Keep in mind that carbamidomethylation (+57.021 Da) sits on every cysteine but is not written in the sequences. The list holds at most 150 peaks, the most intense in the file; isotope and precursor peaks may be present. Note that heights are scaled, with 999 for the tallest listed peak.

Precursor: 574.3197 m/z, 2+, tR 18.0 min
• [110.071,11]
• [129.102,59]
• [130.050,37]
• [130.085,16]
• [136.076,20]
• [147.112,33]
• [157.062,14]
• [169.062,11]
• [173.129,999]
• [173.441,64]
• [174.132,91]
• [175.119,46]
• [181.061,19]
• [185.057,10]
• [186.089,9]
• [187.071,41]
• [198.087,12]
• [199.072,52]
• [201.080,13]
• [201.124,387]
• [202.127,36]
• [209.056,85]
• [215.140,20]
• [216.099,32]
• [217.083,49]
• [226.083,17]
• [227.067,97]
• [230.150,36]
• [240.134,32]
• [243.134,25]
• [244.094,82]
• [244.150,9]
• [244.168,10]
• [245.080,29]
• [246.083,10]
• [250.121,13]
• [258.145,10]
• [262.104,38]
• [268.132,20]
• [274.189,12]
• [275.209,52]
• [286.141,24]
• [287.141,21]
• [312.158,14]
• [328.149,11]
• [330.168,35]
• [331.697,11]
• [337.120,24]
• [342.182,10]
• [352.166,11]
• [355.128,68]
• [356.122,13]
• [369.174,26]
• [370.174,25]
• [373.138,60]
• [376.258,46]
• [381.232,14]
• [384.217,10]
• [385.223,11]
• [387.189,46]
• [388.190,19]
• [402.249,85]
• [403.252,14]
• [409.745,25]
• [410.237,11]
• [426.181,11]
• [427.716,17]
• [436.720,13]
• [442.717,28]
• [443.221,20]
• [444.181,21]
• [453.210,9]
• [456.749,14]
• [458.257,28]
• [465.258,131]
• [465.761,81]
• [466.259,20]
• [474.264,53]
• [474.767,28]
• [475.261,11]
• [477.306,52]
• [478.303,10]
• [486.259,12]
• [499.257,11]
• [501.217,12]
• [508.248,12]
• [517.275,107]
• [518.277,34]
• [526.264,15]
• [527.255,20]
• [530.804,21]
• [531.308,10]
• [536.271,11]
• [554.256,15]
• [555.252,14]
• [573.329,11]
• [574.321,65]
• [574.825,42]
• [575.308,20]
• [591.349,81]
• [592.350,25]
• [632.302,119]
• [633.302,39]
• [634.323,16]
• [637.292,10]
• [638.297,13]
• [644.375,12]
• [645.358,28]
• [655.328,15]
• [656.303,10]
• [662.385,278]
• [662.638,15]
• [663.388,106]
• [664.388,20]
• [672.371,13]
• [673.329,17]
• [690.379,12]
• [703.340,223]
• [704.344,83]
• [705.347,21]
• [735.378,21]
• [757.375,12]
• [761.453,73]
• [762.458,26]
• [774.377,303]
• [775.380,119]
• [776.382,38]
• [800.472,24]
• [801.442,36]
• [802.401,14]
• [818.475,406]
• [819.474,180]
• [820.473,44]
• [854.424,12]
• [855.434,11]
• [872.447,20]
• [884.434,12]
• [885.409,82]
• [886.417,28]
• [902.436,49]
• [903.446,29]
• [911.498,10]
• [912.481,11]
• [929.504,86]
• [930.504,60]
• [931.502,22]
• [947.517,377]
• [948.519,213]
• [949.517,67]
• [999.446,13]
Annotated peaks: 173.13 = a2; 818.48 = y8; 201.12 = b2; 947.52 = y9; 662.39 = y6; 948.52 = y9 isotope; 819.47 = y8 isotope; 465.26 = y9-18^2+; 663.39 = y6 isotope; 174.13 = a2 isotope; 929.50 = y9-18; 465.76 = y9-18^2+ isotope; 591.35 = y5; 761.45 = y7; 949.52 = y9 2nd isotope; 574.32 = p^2+; 930.50 = y9-18 isotope; 129.10 = y1-18; 474.26 = y9^2+; 477.31 = y4; 275.21 = y2; 376.26 = y3; 387.19 = b4; 820.47 = y8 2nd isotope; 574.83 = p^2+ isotope; 187.07 = int EG; 801.44 = y8-17; 202.13 = b2 isotope; 230.15 = int TK; 330.17 = b3; 147.11 = y1; 216.10 = int NT; 645.36 = y6-17; 474.77 = y9^2+ isotope; 762.46 = y7 isotope; 369.17 = b4-18; 409.75 = y8^2+; 592.35 = y5 isotope; 243.13 = int LE; 286.14 = int EGV; 800.47 = y8-18; 931.50 = y9-18 2nd isotope; 530.80 = y10^2+; 466.26 = y9-18^2+ 2nd isotope; 268.13 = int EGV-18; 215.14 = int LE-28; 664.39 = y6 2nd isotope; 388.19 = b4 isotope; 130.09 = y1-17; 312.16 = b3-18; 381.23 = y7^2+; 644.38 = y6-18; 486.26 = b5; 198.09 = int NT-18; 331.70 = y6^2+; 169.06 = int EG-18; 531.31 = y10^2+ isotope; 186.09 = int AN
Top candidate: SLEGVANTTKK
How sure: very high, 99%
Lower-ranked matches: none
Calculated mass: 1146.6245 Da
Intensity explained: 62%
Protein: Alcohol dehydrogenase, iron-dependent (HMPREF0397_0443, D5RB58)
Protein positions: 119-129
Protein's organism: Fusobacterium nucleatum
Precursor neutral mass: 1146.625 Da

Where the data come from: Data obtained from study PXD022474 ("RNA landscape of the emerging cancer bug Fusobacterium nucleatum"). The sample was taken from Fusobacterium nucleatum subsp. nucleatum ATCC 23726. The sample: strain: ATCC 23726. Peptides were produced with trypsin as the protease. Mass spectrometer Orbitrap Fusion, fragmentation HCD.